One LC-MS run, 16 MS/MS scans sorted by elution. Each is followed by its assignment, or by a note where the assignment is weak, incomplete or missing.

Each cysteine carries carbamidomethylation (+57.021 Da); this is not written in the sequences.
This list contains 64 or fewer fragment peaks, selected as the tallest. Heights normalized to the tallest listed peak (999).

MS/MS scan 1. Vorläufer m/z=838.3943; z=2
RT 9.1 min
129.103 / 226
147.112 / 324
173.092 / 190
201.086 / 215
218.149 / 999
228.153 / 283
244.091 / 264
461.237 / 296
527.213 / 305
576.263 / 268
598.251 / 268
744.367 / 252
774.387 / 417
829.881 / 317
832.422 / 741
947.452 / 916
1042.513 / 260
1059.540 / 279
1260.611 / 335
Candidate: EATNEALDQKN(+0.98)NEAK
How sure: very likely, 95%
Runners-up: none close
Formula: C67H110N20O30; Backbone bonds with an ion: 8 of 14; Protein: Elongation factor G 1 (fusA1, Q1D9P5); Location: 286-300
Annotated peaks:
mz,ion
147.112,y1
218.149,y2
461.237,y4
576.263,y5
832.422,y7
947.452,y8
1260.611,y11
201.086,b2
129.103,y1-H2O
1042.513,y9-H2O
527.213,b5-H2O
598.251,b6-H2O
173.092,a2
829.881,parent-NH3²⁺
244.091,int(NE)

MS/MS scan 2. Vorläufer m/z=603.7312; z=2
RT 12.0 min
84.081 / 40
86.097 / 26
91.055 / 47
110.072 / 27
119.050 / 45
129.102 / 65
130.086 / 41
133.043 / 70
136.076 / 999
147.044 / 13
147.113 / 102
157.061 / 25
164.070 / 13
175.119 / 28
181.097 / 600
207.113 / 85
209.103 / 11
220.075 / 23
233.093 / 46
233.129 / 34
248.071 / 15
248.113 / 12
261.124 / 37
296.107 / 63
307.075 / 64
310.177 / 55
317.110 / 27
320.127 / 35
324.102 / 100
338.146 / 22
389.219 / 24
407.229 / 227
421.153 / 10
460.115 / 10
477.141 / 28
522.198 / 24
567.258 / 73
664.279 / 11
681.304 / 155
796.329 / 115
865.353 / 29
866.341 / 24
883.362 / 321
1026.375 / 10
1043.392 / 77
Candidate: YCSN(+0.98)NCPYK
How sure: near certain, 98%
Runners-up: none close
Formula: C50H71N13O18S2; Backbone bonds with an ion: 8 of 8
Annotated peaks:
mz,ion
147.113,y1
310.177,y2
407.229,y3
567.258,y4
681.304,y5
796.329,y6
883.362,y7
1043.392,y8
522.198,y8²⁺
324.102,b2
129.102,y1-H2O
130.086,y1-NH3
389.219,y3-H2O
664.279,y5-NH3
865.353,y7-H2O
866.341,y7-NH3
1026.375,y8-NH3
296.107,a2
220.075,int(CS-CO)
233.129,int(PY-CO)
248.071,int(CS)
261.124,int(PY)
317.110,int(SN(+0.98)N)
421.153,int(CPY)
477.141,int(CSN(+0.98)N)
84.081,imm(K-NH3)
133.043,imm(C(cam))
136.076,imm(Y)

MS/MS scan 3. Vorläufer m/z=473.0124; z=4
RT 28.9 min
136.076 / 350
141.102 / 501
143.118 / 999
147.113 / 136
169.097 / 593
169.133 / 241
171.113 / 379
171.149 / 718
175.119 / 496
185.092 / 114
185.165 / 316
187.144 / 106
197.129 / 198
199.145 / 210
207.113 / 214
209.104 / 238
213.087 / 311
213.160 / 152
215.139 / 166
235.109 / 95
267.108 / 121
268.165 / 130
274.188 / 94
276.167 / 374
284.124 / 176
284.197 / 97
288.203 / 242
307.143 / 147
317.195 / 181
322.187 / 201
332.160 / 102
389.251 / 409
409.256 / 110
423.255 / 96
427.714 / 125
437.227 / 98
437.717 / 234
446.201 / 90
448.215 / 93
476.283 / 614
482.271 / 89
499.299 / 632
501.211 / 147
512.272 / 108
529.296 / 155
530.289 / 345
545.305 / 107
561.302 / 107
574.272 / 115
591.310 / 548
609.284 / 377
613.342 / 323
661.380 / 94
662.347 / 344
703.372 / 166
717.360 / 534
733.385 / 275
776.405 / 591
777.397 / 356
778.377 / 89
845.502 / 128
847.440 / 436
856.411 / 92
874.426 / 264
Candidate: AVLAHAGKPVAPDAN(+0.98)STLR
How sure: near certain, 99%
Runners-up: none close
Formula: C82H137N25O26; Backbone bonds with an ion: 11 of 18; Protein: Dipeptidyl-peptidase (MXAN_2498, Q1D9F6); Location: 556-574
Annotated peaks:
mz,ion
175.119,y1
288.203,y2
389.251,y3
476.283,y4
591.310,y5
662.347,y6
874.426,y8
437.717,y8²⁺
512.272,y15³⁺
171.113,b2
284.197,b3
845.502,b9
423.255,b9²⁺
856.411,y8-H2O
499.299,b11-H2O²⁺
143.118,a2
268.165,int(PVA)
284.124,int(APD)
322.187,int(LAH)

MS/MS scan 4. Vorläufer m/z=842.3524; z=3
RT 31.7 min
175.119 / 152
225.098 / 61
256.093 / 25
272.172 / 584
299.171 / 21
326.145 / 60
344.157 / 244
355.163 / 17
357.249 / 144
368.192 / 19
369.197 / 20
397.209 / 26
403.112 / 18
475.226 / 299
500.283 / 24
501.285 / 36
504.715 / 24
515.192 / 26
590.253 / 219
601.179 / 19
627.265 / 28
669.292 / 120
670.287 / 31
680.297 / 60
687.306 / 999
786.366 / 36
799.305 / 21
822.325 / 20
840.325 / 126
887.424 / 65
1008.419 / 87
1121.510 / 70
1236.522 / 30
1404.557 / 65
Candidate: SHTPEQCPALDDDGDTVPN(+0.98)GQDR
How sure: near certain, 99%
Runners-up: none close
Formula: C100H153N31O44S; Backbone bonds with an ion: 13 of 22; Protein: OmpA domain protein (MXAN_6246, Q1CYZ8); Location: 323-345
Annotated peaks:
mz,ion
175.119,y1
475.226,y4
590.253,y5
687.306,y6
344.157,y6²⁺
786.366,y7
887.424,y8
1404.557,y13
225.098,b2
326.145,b3
680.297,b6
840.325,b7
1008.419,b9
504.715,b9²⁺
1121.510,b10
1236.522,b11
669.292,y6-H2O
670.287,y6-NH3
822.325,b7-H2O
355.163,int(PEQ)
397.209,int(PALD)
403.112,int(DDDG)
515.192,int(PEQC)
627.265,int(PALDDD)

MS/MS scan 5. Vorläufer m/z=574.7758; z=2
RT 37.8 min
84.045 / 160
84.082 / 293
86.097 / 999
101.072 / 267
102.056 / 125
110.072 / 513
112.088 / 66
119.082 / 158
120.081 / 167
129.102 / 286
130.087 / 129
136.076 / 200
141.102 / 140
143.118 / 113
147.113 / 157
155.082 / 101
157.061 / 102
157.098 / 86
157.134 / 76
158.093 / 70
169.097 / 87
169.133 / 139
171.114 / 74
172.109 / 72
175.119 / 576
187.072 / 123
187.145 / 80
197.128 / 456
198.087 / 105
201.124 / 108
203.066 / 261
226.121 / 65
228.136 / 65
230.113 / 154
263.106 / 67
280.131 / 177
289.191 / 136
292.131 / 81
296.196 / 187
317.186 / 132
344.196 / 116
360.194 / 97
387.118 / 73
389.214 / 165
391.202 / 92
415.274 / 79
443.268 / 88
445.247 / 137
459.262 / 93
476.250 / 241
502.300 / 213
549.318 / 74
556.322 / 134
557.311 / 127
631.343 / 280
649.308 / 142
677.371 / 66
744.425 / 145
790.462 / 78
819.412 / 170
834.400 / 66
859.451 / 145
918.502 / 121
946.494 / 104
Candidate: SN(+0.98)SDLEIVDR
How sure: near certain, 98%
Runners-up: none close
Formula: C46H77N13O21; Backbone bonds with an ion: 7 of 9; Protein: Uncharacterized protein (MXAN_3695, Q1D641); Location: 29-38
Annotated peaks:
mz,ion
175.119,y1
389.214,y3
502.300,y4
631.343,y5
744.425,y6
859.451,y7
946.494,y8
203.066,b2
158.093,y1-NH3
387.118,b4-H2O
84.045,imm(E-H2O)
86.097,imm(L/I)
102.056,imm(E)
112.088,imm(R-NH3)

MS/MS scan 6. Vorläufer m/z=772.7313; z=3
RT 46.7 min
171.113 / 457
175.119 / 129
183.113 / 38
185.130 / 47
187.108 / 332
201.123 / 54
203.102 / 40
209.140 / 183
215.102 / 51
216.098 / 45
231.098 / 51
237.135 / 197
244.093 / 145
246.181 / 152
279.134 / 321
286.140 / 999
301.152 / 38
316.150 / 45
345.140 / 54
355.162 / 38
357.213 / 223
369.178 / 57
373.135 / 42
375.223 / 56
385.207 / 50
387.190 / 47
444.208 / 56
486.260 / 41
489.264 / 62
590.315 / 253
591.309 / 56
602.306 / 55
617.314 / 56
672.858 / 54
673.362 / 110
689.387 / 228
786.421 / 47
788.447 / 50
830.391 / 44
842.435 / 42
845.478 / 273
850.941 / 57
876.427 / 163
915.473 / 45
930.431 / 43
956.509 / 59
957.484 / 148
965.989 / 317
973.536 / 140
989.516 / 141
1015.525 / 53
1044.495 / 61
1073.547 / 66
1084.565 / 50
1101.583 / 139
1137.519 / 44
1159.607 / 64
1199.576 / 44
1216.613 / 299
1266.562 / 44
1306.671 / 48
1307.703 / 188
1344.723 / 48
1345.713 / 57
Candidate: GLDVTEENLKN(+0.98)QQGVVTNEVK as its M+1 isotope
How sure: very likely, 85%
Runners-up: GLDVTEENLKNQ(+0.98)QGVVTNEVK as its M+1 isotope, long shot, 5%
Formula: C97H163N27O38; Backbone bonds with an ion: 17 of 20; Protein: Peptidase, M16 (Pitrilysin) family (MXAN_1623, Q1DBU8); Location: 155-175
Annotated peaks for the leading candidate:
mz,ion
246.181,y2
375.223,y3
489.264,y4
590.315,y5
689.387,y6
788.447,y7
845.478,y8
973.536,y9
1101.583,y10
1216.613,y11
1344.723,y12
672.858,y12²⁺
786.421,y14²⁺
850.941,y15²⁺
915.473,y16²⁺
965.989,y17²⁺
1015.525,y18²⁺
171.113,b2
286.140,b3
385.207,b4
486.260,b5
357.213,y3-H2O
956.509,y9-NH3
1084.565,y10-NH3
1199.576,y11-NH3
842.435,y15-NH3²⁺
957.484,y17-NH3²⁺
183.113,int(VT-H2O)
187.108,int(DV-CO)
201.123,int(VT)
203.102,int(TE-CO)
215.102,int(DV)
216.098,int(TN)
231.098,int(TE)
244.093,int(EN)
316.150,int(DVT)
345.140,int(TNE)
373.135,int(EEN)
444.208,int(VTNE)
673.362,y12²⁺ iso1

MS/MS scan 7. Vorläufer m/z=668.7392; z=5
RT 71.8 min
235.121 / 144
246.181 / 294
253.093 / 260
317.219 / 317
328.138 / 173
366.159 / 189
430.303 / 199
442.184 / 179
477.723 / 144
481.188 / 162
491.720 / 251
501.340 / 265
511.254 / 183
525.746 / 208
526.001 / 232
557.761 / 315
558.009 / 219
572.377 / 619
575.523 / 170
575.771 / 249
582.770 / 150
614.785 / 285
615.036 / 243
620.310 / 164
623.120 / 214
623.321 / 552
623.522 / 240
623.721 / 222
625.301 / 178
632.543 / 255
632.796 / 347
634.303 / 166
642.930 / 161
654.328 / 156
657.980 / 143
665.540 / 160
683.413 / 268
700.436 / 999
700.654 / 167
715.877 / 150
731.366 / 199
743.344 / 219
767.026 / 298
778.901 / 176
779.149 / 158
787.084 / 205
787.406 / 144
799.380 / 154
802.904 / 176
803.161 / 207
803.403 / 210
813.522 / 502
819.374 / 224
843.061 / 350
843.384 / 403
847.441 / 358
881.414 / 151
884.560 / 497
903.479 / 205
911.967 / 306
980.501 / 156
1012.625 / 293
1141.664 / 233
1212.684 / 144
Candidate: MPHN(+0.98)HQHVLATLHEADASHAEQAIQAALAVK
How sure: very likely, 95%
Runners-up: none close
Formula: C144H227N45O45S; Backbone bonds with an ion: 20 of 30; Protein: L-glutamate gamma-semialdehyde dehydrogenase (pruA, Q1CZZ5); Location: 62-92
Annotated peaks:
mz,ion
246.181,y2
317.219,y3
430.303,y4
501.340,y5
572.377,y6
700.436,y7
813.522,y8
884.560,y9
1012.625,y10
1141.664,y11
1212.684,y12
847.441,y17²⁺
911.967,y18²⁺
980.501,y19²⁺
623.120,y29⁵⁺
366.159,b3
481.188,b4
442.184,b7²⁺
491.720,b8²⁺
634.303,b11²⁺
819.374,b22³⁺
843.061,b23³⁺
683.413,y7-NH3
803.403,y16-NH3²⁺
625.301,b11-H2O²⁺
235.121,int(PH)
253.093,int(HN(+0.98))
623.321,y29⁵⁺ iso1
623.522,y29⁵⁺ iso2
623.721,y29⁵⁺ iso3

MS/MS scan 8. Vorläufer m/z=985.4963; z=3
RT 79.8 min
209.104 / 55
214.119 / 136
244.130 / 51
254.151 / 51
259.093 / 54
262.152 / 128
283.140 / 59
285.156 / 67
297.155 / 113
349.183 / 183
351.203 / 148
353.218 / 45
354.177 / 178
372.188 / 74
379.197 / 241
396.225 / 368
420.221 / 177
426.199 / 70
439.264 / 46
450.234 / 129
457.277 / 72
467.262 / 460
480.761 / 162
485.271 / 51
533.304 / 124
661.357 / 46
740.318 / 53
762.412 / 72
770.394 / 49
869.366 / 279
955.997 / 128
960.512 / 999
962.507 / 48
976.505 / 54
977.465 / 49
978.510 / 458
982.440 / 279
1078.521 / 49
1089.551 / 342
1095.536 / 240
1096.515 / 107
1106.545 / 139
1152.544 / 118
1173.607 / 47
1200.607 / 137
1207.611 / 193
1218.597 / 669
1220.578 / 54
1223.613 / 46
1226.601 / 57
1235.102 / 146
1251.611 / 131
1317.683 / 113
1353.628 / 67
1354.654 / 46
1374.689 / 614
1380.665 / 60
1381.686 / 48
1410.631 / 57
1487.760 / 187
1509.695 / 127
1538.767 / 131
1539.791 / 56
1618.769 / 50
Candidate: GGVASIPGDGVGEQELLGVEEPTTQLASSR as its M+1 isotope
How sure: near certain, 99%
Runners-up: none close
Formula: C124H205N35O48; Backbone bonds with an ion: 17 of 29; Protein: Tetratricopeptide repeat/ClpX C4-type zinc finger protein (MXAN_4216, Q1D4N2); Location: 213-242
Annotated peaks:
mz,ion
262.152,y2
349.183,y3
420.221,y4
533.304,y5
661.357,y6
762.412,y7
960.512,y9
480.761,y9²⁺
1089.551,y10
1218.597,y11
1374.689,y13
1487.760,y14
1235.102,y24²⁺
214.119,b3
285.156,b4
372.188,b5
485.271,b6
1096.515,b13
1353.628,b15
1226.601,y24-NH3²⁺
354.177,b5-H2O
467.262,b6-H2O
1078.521,b13-H2O
457.277,a6
259.093,int(EE)
426.199,int(PGDGV)

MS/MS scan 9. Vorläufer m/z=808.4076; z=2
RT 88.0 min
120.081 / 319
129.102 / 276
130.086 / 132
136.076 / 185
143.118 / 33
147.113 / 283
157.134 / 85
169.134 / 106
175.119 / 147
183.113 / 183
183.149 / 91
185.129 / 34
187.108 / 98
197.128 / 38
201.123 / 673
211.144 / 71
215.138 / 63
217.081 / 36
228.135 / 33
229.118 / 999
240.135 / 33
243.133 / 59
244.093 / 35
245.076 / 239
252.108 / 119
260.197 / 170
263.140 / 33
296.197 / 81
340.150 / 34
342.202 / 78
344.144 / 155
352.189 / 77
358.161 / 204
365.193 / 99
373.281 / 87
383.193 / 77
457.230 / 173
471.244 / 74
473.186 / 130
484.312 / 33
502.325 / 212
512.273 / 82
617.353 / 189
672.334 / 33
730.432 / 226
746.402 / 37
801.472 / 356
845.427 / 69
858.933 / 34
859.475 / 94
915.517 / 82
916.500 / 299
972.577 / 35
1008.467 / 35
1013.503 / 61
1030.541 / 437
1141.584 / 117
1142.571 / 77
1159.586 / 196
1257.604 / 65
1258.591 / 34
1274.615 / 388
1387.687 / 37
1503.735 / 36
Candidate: LDIDENN(+0.98)ALDELLK
How sure: very likely, 90%
Runners-up: LDIDEN(+0.98)NALDELLK, long shot, 10%
Positional isomers that this scan does not fully resolve.
Formula: C69H114N16O28; Backbone bonds with an ion: 12 of 13; Protein: Lipoprotein (MXAN_4747, Q1D364); Location: 383-396
Annotated peaks for the leading candidate:
mz,ion
147.113,y1
260.197,y2
373.281,y3
502.325,y4
617.353,y5
730.432,y6
801.472,y7
916.500,y8
1030.541,y9
1159.586,y10
1274.615,y11
1387.687,y12
229.118,b2
342.202,b3
457.230,b4
129.102,y1-H2O
130.086,y1-NH3
484.312,y4-H2O
1141.584,y10-H2O
201.123,a2
157.134,int(AL-CO)
185.129,int(AL)
215.138,int(EL-CO)
217.081,int(DE-CO)
243.133,int(EL)
244.093,int(EN)
245.076,int(DE)
340.150,int(IDE-H2O)
344.144,int(DID)
358.161,int(IDE)
471.244,int(LDEL)
473.186,int(DIDE)

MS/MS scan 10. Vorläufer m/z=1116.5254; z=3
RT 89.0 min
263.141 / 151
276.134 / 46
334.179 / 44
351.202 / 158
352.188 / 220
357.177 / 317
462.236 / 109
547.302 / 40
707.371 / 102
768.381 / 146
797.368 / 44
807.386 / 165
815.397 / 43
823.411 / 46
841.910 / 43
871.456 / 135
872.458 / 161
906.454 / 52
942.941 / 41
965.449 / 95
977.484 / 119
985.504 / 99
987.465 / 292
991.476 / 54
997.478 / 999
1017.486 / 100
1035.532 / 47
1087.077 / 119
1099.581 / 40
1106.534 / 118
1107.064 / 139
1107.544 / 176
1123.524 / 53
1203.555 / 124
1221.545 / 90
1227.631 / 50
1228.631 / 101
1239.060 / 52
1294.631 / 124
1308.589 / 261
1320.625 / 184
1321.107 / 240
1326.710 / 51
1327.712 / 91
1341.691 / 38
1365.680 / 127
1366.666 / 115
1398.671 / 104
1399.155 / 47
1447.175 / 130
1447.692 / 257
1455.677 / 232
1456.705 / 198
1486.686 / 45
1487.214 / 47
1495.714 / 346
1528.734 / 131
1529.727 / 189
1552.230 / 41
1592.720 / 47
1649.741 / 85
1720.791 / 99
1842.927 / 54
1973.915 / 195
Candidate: NIEPPGVYATETTPGVAGHFSDEAVMEQMLR as its M+1 isotope
How sure: near certain, 99%
Runners-up: none close
Formula: C145H224N38O49S2; Backbone bonds with an ion: 18 of 30; Protein: Polyglutamate synthase CapA (MXAN_4905, Q1D2R1); Location: 212-242
Annotated peaks:
mz,ion
547.302,y4
807.386,y6
906.454,y7
977.484,y8
1106.534,y9
1221.545,y10
1308.589,y11
1455.677,y12
1592.720,y13
1649.741,y14
1720.791,y15
1973.915,y18
987.465,y18²⁺
1203.555,y22²⁺
1239.060,y23²⁺
1320.625,y24²⁺
1398.671,y26²⁺
1447.175,y27²⁺
1495.714,y28²⁺
997.478,y28³⁺
357.177,b3
707.371,b7
1486.686,y28-H2O²⁺
1487.214,y28-NH3²⁺
334.179,int(VYA)
351.202,int(PPGV)
1107.544,y9 iso1

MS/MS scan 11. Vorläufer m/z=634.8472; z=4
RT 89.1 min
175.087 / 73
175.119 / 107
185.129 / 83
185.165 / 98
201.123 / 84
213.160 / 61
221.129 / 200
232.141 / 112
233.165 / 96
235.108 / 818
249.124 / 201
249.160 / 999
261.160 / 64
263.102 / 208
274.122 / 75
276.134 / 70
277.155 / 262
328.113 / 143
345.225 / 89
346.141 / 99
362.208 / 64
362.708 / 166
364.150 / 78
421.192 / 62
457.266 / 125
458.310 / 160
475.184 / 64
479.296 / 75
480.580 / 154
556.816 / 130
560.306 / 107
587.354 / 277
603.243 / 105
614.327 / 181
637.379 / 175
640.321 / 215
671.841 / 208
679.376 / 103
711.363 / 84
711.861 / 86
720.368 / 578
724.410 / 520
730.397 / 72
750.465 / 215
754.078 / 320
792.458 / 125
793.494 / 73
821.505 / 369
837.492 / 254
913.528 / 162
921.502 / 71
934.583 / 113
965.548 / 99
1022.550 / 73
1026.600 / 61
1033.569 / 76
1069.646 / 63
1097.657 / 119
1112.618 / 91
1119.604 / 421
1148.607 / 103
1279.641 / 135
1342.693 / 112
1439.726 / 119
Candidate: YLALRPQALAPN(+0.98)DFQIHELLGR
How sure: near certain, 99%
Runners-up: none close
Formula: C116H182N32O32; Backbone bonds with an ion: 16 of 21; Protein: Tetratricopeptide repeat protein (MXAN_4561, Q1D3P4); Location: 183-204
Annotated peaks:
mz,ion
175.119,y1
232.141,y2
345.225,y3
458.310,y4
587.354,y5
724.410,y6
362.708,y6²⁺
837.492,y7
965.548,y8
1112.618,y9
556.816,y9²⁺
614.327,y10²⁺
671.841,y11²⁺
1439.726,y12
720.368,y12²⁺
480.580,y12³⁺
730.397,y19³⁺
754.078,y20³⁺
277.155,b2
913.528,b8
457.266,b8²⁺
1026.600,b9
1097.657,b10
711.363,y12-H2O²⁺
711.861,y12-NH3²⁺
249.160,a2
1069.646,a10
185.129,int(LA)
235.108,int(DF-CO)
263.102,int(DF)
276.134,int(FQ)
328.113,int(PN(+0.98)D)
475.184,int(PN(+0.98)DF)
603.243,int(PN(+0.98)DFQ)

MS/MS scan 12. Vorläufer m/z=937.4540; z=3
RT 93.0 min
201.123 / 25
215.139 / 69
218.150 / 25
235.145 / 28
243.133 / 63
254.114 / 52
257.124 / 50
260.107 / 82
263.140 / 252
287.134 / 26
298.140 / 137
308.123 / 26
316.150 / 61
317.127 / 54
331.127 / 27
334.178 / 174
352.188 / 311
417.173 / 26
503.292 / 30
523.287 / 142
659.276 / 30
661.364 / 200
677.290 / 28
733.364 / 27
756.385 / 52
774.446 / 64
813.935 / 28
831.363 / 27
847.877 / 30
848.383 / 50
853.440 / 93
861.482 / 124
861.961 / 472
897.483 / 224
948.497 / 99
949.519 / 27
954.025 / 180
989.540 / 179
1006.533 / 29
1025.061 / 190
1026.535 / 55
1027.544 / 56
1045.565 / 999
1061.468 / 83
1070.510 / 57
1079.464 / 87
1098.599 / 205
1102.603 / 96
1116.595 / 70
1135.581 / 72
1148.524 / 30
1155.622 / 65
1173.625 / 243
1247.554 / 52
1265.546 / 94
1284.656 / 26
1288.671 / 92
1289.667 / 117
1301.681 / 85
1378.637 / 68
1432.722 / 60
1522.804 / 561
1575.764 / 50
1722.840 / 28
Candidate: VSEIELSDDVFGTEPNAHLFYEVAK as its M+1 isotope
How sure: long shot, 25%
Runners-up: AGQSGFEATTEWLMQGAPSSLGTTQVR, long shot, 5%; another sequence or form, likely, 70%
Annotated peaks for the leading candidate:
mz,ion
218.150,y2
756.385,y6
1006.533,y8
1288.671,y11
1575.764,y14
1722.840,y15
316.150,b3
201.123,y2-NH3
298.140,b3-H2O
1289.667,y11 iso1

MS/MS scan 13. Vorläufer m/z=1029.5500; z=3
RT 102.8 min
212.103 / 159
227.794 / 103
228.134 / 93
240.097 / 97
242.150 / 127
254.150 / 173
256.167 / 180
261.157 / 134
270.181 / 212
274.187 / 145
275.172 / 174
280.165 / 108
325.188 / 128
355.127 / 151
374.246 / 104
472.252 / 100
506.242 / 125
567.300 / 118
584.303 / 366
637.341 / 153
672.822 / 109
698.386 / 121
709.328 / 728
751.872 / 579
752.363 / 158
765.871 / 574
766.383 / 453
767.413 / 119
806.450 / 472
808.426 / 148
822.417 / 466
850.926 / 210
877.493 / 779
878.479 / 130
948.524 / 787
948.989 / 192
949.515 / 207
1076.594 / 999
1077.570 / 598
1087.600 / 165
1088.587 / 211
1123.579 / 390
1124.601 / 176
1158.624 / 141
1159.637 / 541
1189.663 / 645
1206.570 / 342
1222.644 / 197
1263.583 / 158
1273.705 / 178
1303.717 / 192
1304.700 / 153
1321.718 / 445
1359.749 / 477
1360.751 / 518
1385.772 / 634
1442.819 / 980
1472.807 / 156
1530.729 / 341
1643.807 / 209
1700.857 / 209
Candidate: AVVFQHEEHEGPGLLGPVLQAAGFTLVNR as its M+1 isotope
How sure: very likely, 90%
Runners-up: none close
Formula: C140H217N39O40; Backbone bonds with an ion: 12 of 28; Protein: Class I glutamine amidotransferase family protein (MXAN_3825, Q1D5R6); Location: 3-31
Annotated peaks:
mz,ion
806.450,y7
877.493,y8
948.524,y9
1076.594,y10
1189.663,y11
1385.772,y13
1442.819,y14
270.181,b3
1206.570,b10
1263.583,b11
709.328,b13²⁺
1530.729,b14
765.871,b14²⁺
1643.807,b15
822.417,b15²⁺
1700.857,b16
850.926,b16²⁺
948.989,b18²⁺
212.103,int(GPG)
242.150,int(LQ)
254.150,int(GPV)
325.188,int(GPGL)

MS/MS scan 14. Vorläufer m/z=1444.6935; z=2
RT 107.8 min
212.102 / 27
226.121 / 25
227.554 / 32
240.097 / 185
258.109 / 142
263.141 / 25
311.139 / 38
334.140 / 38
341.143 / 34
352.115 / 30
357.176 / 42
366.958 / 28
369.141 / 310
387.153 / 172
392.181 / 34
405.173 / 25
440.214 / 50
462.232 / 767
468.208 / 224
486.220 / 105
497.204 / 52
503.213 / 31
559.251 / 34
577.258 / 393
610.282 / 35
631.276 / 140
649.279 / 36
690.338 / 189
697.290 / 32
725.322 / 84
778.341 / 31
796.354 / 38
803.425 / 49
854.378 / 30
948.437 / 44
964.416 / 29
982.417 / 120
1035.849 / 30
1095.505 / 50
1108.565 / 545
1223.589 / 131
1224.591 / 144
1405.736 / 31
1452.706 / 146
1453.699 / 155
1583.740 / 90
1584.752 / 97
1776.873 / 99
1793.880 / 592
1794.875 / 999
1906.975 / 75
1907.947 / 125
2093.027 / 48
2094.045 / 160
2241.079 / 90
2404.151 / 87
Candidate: EQEVYFGEIPLMTQNGTFIIN(+0.98)GTER as its M+1 isotope
How sure: very likely, 90%
Runners-up: none close
Formula: C128H195N31O43S; Backbone bonds with an ion: 12 of 24; Protein: DNA-directed RNA polymerase subunit beta (rpoB, Q1D7U3); Location: 125-149
Annotated peaks:
mz,ion
462.232,y4
577.258,y5
690.338,y6
803.425,y7
1108.565,y10
258.109,b2
387.153,b3
486.220,b4
649.279,b5
796.354,b6
982.417,b8
1095.505,b9
559.251,y5-H2O
240.097,b2-H2O
369.141,b3-H2O
468.208,b4-H2O
631.276,b5-H2O
778.341,b6-H2O
964.416,b8-H2O
263.141,int(VY)
311.139,int(YF)
334.140,int(FGE)
357.176,int(QEV)
392.181,int(EVY)
497.204,int(YFGE)

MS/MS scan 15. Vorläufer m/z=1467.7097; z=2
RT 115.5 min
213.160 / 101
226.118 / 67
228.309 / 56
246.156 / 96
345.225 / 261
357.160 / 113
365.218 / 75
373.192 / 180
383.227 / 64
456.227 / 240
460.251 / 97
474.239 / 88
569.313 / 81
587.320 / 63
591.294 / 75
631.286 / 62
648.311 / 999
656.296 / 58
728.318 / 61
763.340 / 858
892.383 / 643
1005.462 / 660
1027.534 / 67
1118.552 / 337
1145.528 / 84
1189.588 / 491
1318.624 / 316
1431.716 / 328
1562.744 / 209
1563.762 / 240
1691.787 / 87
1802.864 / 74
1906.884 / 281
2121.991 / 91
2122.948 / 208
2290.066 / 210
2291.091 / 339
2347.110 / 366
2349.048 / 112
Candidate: IVCTLGPASQSQEMLEALLEN(+0.98)GMDVAR as its M+1 isotope
How sure: very likely, 90%
Runners-up: none close
Formula: C122H205N33O44S3; Backbone bonds with an ion: 21 of 26; Protein: Pyruvate kinase (pyk, Q1CYU9); Location: 6-32
Annotated peaks:
mz,ion
246.156,y2
345.225,y3
460.251,y4
591.294,y5
648.311,y6
763.340,y7
892.383,y8
1005.462,y9
1118.552,y10
1189.588,y11
1318.624,y12
1431.716,y13
1562.744,y14
1691.787,y15
1906.884,y17
2121.991,y19
2290.066,y21
1145.528,y21²⁺
2347.110,y22
213.160,b2
373.192,b3
474.239,b4
587.320,b5
1027.534,b10
631.286,y6-NH3
1802.864,y16-NH3
456.227,b4-H2O
569.313,b5-H2O
226.118,int(GPA)

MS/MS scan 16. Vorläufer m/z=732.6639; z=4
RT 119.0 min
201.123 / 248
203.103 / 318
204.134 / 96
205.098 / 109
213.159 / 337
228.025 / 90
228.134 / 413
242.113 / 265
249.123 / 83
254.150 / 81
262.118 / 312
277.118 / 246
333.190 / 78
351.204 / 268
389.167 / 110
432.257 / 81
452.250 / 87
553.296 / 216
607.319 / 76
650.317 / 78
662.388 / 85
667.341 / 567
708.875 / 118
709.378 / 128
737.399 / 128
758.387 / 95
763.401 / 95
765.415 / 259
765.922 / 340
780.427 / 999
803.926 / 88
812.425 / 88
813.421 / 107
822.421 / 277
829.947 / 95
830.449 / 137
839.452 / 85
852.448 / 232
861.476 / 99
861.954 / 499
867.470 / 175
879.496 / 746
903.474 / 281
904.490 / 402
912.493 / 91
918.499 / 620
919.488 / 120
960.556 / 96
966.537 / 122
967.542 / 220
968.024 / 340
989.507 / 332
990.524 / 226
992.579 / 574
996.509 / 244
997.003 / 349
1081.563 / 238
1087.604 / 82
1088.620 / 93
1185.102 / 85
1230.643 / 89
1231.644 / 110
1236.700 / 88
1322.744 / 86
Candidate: VTEGRPNIVDKIVDGEIVLVINTTFGK as its M+1 isotope
How sure: near certain, 99%
Runners-up: none close
Formula: C131H220N34O41; Backbone bonds with an ion: 15 of 26; Protein: Carbamoyl phosphate synthase large chain (carB, Q1D6Y8); Location: 995-1021
Annotated peaks:
mz,ion
204.134,y2
351.204,y3
452.250,y4
553.296,y5
667.341,y6
780.427,y7
879.496,y8
992.579,y9
201.123,b2
867.470,b8
966.537,b9
1081.563,b10
1322.744,b12
861.954,b16²⁺
918.499,b17²⁺
968.024,b18²⁺
333.190,y3-H2O
650.317,y6-NH3
763.401,y7-NH3
861.476,y8-H2O
203.103,int(TT)
205.098,int(FG)
213.159,int(IV)
228.134,int(NI)
249.123,int(TF)
967.542,b9 iso1

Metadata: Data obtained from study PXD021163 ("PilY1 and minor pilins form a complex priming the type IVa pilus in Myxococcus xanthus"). In terms of species, the sample is from Myxococcus xanthus DK 1622. Sample conditions: strain: DK1622 derivative. Digestion: trypsin. The instrument in this experiment was Q Exactive.